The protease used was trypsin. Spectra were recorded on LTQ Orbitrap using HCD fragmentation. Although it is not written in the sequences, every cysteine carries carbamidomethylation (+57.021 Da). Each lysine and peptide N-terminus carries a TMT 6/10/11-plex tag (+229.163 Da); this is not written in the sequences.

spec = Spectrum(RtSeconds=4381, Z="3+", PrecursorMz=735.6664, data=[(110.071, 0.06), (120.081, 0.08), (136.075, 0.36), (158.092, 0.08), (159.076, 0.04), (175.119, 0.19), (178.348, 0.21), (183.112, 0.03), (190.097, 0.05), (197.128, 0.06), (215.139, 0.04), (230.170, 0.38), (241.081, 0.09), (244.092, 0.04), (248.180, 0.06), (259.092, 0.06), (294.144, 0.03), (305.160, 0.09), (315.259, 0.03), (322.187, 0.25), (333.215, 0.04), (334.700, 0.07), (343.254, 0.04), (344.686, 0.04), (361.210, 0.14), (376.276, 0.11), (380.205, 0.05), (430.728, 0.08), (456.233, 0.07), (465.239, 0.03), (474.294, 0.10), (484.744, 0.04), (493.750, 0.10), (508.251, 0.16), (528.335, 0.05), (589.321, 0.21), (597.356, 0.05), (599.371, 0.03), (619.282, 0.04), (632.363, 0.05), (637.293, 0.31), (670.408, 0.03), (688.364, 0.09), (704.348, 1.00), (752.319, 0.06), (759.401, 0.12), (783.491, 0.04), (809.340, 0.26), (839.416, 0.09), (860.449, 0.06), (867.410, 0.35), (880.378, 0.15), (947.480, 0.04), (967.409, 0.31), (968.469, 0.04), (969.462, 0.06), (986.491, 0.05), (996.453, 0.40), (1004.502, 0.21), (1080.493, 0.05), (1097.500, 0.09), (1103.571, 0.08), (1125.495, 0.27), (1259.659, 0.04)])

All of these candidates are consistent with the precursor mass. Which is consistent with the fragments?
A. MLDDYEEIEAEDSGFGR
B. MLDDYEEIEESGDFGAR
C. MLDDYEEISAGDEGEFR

It is C, MLDDYEEISAGDEGEFR. Matching b and y ions: 10 for A, 10 for B and 16 for C.

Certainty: 99%
Explained peaks: 175.119 y1 +R, 322.187 y2 +F, 508.251 y4 +GE, 637.293 y5 +E, 752.319 y6 +D, 809.340 y7 +G, 880.378 y8 +A, 967.409 y9 +S, 1080.493 y10 +I, 361.210 b1 +M, 474.294 b2 +L, 589.321 b3 +D, 704.348 b4 +D, 867.410 b5 +Y, 996.453 b6 +E, 1125.495 b7 +E, 158.092 y1-NH3, 305.160 y2-NH3, 619.282 y5-H2O, 333.215 a1, 839.416 a5, 1097.500 a7, 159.076 int(SA), 241.081 int(EE-H2O), 244.092 int(AGD), 259.092 int(EE), 120.081 immonium F, 136.075 immonium Y, 230.170 whole tag